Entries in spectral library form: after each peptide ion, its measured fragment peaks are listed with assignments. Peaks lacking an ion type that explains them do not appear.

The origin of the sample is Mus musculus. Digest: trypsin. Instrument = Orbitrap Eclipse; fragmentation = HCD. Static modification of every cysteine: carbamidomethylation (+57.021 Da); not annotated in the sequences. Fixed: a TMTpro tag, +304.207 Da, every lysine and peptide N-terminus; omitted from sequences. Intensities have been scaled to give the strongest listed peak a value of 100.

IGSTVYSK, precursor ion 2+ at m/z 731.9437
136.076  18 [Y immonium]
305.215  82 [whole tag]
390.304  40 [a1]
418.299  60 [b1]
451.321  100 [y1]
475.321  27 [b2]
538.353  83 [y2]
562.356  26 [b3]
635.404  13 [a4]
645.390  23 [b4-H2O]
663.401  63 [b4]
701.416  93 [y3]
762.469  77 [b5]
800.484  31 [y4]
901.533  28 [y5]
925.533  58 [b6]
1012.565  29 [b7]
1045.588  81 [y7]
Confidence: near certain